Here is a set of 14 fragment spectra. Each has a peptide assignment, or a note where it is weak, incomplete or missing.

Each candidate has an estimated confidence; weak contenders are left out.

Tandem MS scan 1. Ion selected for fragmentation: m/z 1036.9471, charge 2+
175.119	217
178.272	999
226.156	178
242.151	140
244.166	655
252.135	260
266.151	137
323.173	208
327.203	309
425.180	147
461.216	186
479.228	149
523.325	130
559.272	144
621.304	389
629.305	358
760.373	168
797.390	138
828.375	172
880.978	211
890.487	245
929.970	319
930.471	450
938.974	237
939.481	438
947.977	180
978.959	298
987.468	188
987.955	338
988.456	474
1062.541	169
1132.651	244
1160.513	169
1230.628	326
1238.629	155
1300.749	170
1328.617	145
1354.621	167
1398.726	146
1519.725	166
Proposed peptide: unknown
Observed mass: 2071.880 Da

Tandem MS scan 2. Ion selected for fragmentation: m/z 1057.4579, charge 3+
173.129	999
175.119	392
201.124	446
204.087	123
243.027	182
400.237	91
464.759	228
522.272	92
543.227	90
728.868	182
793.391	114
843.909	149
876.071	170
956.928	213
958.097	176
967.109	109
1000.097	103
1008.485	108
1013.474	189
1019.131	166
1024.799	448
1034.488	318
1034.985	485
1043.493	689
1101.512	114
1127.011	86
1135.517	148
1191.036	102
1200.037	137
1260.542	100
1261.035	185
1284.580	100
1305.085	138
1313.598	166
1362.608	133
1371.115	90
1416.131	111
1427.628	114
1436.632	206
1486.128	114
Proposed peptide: unassigned
Observed mass: 3169.352 Da

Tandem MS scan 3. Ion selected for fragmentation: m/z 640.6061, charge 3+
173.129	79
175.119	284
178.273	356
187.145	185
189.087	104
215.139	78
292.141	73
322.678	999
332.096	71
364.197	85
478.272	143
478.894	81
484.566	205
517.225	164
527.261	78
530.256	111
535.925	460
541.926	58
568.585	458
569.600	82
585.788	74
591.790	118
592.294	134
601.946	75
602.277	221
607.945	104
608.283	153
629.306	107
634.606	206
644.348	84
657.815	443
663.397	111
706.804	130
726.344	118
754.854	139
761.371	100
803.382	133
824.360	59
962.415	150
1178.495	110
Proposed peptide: DTPGHGSGWAET[Phospho]PRTDR, 0.98
Observed mass: 1918.796 Da
Peak identities:
ion	m/z
y1	175.119
a2	189.087
internal PGH	292.141
y5^2	322.678
y6-98^2	364.197
y4-17	530.256
y15^3	568.585
y10-98^2	585.788
precursor-98^3	607.945
precursor-98^3 13C	608.283
y11-98^2	629.306
precursor-18^3	634.606
y5	644.348
y12-98^2	657.815
y12^2	706.804
y13-98^2	726.344
y14-98^2	754.854
y15-98^2	803.382
b16-98^2	824.360
b12-98	1178.495

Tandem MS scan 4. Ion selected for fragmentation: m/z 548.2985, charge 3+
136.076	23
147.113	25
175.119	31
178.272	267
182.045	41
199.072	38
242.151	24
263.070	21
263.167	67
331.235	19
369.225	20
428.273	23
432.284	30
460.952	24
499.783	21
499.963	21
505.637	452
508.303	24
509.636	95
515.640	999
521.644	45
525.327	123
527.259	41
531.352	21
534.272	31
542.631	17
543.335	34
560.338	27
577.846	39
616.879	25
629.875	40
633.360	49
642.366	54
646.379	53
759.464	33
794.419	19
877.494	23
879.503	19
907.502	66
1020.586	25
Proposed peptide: unassigned
Observed mass: 1641.874 Da

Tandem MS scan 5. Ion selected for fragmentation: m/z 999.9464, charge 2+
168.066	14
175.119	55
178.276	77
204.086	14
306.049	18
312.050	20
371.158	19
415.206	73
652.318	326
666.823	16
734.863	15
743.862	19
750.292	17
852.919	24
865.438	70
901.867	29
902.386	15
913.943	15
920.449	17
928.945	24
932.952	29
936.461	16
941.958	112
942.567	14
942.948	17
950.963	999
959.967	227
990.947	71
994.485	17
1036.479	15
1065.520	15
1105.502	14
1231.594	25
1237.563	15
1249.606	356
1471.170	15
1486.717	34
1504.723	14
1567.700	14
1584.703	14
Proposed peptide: no peptide assigned
Observed mass: 1997.878 Da

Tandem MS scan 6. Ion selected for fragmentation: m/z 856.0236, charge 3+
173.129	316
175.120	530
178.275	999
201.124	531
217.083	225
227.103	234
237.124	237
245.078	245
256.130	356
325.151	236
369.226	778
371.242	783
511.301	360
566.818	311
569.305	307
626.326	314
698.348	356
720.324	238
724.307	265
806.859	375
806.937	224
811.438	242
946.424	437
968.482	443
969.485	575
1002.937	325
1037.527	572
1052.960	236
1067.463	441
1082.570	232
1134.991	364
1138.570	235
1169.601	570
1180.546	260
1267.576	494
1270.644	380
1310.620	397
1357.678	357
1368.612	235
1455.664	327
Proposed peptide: VTYTGDGS[Phospho]EHEGDTPELEAEPPR, 0.65; alternatively VTYT[Phospho]GDGSEHEGDTPELEAEPPR, 0.35
Observed mass: 2565.049 Da
Peak identities (top candidate):
ion	m/z
a2	173.129
y1	175.120
b2	201.124
y3	369.226
y5	569.305
y6	698.348
y7	811.438
y9	1037.527
y20-98^2	1052.960
y10	1138.570
y12	1310.620

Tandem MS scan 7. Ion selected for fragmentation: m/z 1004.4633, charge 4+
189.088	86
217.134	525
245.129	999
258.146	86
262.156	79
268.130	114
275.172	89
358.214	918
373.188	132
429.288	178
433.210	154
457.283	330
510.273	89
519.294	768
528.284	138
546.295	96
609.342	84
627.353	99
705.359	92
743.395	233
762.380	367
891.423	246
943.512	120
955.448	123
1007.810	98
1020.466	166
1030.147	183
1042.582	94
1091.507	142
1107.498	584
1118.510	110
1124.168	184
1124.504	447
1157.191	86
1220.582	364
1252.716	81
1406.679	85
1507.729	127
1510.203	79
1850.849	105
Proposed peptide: unidentified
Observed mass: 4013.824 Da

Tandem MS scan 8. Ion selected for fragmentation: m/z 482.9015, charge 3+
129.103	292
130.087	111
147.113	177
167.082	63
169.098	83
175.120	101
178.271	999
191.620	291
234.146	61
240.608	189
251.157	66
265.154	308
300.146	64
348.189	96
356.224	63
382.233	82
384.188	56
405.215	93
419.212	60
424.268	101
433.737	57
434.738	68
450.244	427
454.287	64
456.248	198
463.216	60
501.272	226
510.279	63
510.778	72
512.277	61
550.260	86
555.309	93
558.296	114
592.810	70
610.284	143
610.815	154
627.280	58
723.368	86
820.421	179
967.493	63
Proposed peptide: RRS[Phospho]FPLFDNSK, 0.99
Observed mass: 1445.683 Da
Peak identities:
ion	m/z
y1-18	129.103
y1-17	130.087
y1	147.113
b3-98^2	191.620
y2	234.146
b3^2	240.608
b4-98^2	265.154
y3	348.189
b3-98	382.233
b6^2	419.212
precursor-98^3	450.244
y4	463.216
b8-98^2	501.272
b8^2	550.260
b9-98^2	558.296
y5	610.284
b4	627.280
y6	723.368
y7	820.421
y8	967.493

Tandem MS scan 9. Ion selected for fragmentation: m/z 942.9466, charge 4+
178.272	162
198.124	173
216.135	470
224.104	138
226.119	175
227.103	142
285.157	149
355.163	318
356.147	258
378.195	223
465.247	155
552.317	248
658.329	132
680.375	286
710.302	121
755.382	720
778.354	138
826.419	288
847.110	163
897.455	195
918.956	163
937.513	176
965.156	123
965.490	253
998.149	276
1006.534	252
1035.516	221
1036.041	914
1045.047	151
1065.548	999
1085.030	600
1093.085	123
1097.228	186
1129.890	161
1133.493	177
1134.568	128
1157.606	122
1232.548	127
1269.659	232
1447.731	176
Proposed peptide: no confident match
Observed mass: 3767.757 Da

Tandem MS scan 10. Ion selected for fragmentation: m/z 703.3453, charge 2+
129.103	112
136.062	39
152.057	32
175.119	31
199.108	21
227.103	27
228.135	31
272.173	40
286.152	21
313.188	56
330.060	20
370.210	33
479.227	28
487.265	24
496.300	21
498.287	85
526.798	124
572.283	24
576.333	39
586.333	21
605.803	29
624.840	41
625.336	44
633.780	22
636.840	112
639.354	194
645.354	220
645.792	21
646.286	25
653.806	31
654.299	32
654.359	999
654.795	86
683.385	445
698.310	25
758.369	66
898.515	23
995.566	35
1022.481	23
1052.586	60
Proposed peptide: S[Phospho]SVGPSKPVSQPR, 0.80; alternatively SS[Phospho]VGPSKPVSQPR, 0.15
Observed mass: 1404.676 Da
Peak identities (top candidate):
ion	m/z
y1	175.119
y2	272.173
internal PSK	313.188
internal GPSK	370.210
y4	487.265
y9^2	498.287
y10^2	526.798
y11^2	576.333
y5	586.333
b7-98	625.336
precursor-98^2	654.359
y6	683.385
y8	898.515
y9	995.566
y10	1052.586

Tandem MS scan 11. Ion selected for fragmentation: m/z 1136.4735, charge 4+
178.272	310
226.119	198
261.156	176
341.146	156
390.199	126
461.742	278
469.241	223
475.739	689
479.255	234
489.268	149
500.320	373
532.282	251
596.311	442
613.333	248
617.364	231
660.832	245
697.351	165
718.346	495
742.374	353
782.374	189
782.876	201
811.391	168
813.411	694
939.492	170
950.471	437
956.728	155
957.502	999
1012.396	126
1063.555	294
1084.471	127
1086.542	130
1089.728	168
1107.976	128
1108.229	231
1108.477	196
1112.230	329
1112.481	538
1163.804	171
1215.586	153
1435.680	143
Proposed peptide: no confident match
Observed mass: 4541.865 Da

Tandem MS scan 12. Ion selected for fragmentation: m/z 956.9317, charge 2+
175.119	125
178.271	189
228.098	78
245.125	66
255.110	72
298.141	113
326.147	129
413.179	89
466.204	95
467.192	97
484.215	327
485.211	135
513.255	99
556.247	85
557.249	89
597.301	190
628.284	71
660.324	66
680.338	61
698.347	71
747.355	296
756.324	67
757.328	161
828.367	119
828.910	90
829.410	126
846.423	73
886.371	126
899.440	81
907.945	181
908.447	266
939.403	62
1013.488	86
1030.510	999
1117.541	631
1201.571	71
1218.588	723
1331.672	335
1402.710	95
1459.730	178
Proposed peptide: SAS[Phospho]QGALTSPSVSFSNHR, 0.75; alternatively S[Phospho]ASQGALTSPSVSFSNHR, 0.25
Observed mass: 1911.849 Da
Peak identities (top candidate):
ion	m/z
y1	175.119
b3-98	228.098
b5-98	413.179
b6-98	484.215
b6-98 13C	485.211
y4	513.255
b7-98	597.301
y5	660.324
b8-98	698.347
y6	747.355
y16-98^2	828.910
y16-98^2 13C	829.410
y7	846.423
precursor-98^2	907.945
precursor-98^2 13C	908.447
y9-17	1013.488
y9	1030.510
y10	1117.541
y11-17	1201.571
y11	1218.588
y12	1331.672
y13	1402.710
y14	1459.730

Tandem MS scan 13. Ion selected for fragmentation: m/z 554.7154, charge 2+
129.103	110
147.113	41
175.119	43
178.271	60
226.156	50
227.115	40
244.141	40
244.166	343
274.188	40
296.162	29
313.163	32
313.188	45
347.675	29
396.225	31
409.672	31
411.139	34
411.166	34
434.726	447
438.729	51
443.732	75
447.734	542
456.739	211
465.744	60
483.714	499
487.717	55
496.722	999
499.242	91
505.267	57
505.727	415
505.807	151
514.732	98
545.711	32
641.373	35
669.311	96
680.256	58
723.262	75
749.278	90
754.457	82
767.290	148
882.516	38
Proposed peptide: S[Phospho]RSWTS[Phospho]PK, 0.55; alternatively SRS[Phospho]WTS[Phospho]PK, 0.25; alternatively S[Phospho]RSWT[Phospho]SPK, 0.10; alternatively SRS[Phospho]WT[Phospho]SPK, 0.05
Observed mass: 1107.416 Da
Peak identities (top candidate):
ion	m/z
y1-18	129.103
y1	147.113
y2-18	226.156
y2	244.166
b3-98	313.163
y3-98	313.188
b3	411.139
y3	411.166
b4-98	499.242
precursor-98^2	505.727
precursor-18^2	545.711
b5-18	680.256
b6-98	767.290

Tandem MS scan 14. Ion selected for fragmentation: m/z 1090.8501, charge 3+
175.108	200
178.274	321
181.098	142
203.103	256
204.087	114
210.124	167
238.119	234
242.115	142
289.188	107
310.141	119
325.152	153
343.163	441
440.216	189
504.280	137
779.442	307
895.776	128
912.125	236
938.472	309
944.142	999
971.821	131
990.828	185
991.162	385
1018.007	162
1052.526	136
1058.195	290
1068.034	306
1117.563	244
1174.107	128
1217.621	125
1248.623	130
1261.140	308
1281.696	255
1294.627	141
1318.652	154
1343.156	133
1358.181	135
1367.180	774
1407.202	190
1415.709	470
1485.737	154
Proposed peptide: no reliable match
Observed mass: 3269.528 Da

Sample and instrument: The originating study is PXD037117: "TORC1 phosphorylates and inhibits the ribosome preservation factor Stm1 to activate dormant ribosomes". Species in the dataset: Saccharomyces cerevisiae and Homo sapiens. For these measurements the instrument was Orbitrap Fusion Lumos.